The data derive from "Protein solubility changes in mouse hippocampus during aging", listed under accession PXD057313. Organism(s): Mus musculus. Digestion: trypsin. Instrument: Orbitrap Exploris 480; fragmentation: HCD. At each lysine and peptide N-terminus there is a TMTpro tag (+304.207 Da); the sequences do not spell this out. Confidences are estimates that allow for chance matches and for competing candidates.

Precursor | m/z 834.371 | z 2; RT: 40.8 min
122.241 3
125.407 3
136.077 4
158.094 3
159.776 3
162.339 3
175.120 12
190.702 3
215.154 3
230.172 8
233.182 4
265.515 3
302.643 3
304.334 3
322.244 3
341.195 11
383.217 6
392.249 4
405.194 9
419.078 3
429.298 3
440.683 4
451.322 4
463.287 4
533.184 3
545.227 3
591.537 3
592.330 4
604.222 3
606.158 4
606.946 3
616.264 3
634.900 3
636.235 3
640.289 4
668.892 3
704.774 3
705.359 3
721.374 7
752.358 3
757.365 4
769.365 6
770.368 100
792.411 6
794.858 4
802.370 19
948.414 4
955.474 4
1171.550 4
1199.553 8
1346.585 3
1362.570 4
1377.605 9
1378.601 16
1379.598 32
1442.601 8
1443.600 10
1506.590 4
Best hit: SAEEAYEDM(+15.99)M(+15.99)R
Conf.: 0.90
Formula: C61[13C]7H107N15[15N]2O27S2; Calculated monoisotopic mass: 1666.7139 Da; Cleavages seen: 9 of 10; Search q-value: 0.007; Protein's organism: Mus musculus; Order not shown by the fragments: E7-D8
Assigned peaks: 802.37 precursor-64^2, 175.12 y1, 405.19 y3-64, 1199.55 b8, 721.37 b4, 792.41 b5, 1171.55 a8, 463.29 b2, 592.33 b3, 955.47 b6, 392.25 b1, 136.08 imm(Y), 158.09 y1-17, 1346.59 b9